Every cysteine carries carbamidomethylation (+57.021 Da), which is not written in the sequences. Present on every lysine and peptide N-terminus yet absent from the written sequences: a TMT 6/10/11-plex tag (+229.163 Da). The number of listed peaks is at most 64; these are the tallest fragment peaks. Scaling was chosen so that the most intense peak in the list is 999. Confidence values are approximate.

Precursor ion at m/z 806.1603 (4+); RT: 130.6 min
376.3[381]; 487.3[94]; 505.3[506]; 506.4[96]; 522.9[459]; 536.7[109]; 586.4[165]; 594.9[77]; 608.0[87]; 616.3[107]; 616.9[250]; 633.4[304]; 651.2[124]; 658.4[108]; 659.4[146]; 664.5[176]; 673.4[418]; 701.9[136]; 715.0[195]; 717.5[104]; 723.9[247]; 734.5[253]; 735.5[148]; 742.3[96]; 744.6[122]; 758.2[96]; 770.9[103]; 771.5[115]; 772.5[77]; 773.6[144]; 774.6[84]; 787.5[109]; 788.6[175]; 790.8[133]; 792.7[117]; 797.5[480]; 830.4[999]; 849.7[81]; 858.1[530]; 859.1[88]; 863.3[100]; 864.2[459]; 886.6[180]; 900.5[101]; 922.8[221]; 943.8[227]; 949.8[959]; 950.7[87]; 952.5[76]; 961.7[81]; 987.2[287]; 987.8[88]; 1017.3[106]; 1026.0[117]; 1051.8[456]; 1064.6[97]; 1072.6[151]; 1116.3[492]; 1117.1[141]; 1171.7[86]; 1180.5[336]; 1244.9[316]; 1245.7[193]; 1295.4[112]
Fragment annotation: {"376.3": "y1", "505.3": "y2", "506.4": "y2 iso1", "633.4": "y3", "658.4": "b4", "717.5": "y4-NH3 or y14³⁺", "734.5": "y4", "735.5": "y4 iso1", "771.5": "b5", "858.1": "b12²⁺", "863.3": "y5", "886.6": "b6", "922.8": "b13²⁺", "952.5": "y12-H2O²⁺", "961.7": "y12²⁺", "987.2": "b14²⁺", "1026.0": "y13²⁺", "1051.8": "b15²⁺", "1072.6": "b8", "1116.3": "b16²⁺", "1171.7": "b9", "1180.5": "b17²⁺", "1244.9": "b18²⁺", "1295.4": "b19²⁺"}
Best candidate: EDIAIN(+0.98)GEVEGKEEEEQETQEK (high)
PTMs: deamidation on N6 | Chemical formula: C127[13C]12H224N29[15N]3O54 | Share of listed intensity explained: 41% | Bonds covered: 16 of 21 | Measured neutral mass: 3220.612 Da | Stretches of unproven order: E1-A4, G7-E8, G11-K12

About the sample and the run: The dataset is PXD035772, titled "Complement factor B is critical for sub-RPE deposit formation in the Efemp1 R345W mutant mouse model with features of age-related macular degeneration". Organism: Mus musculus. Protein cleavage by trypsin. Spectra from Orbitrap Fusion Lumos, fragmentation method CID. Fragments were measured at unit resolution, so match them within 0.5 m/z.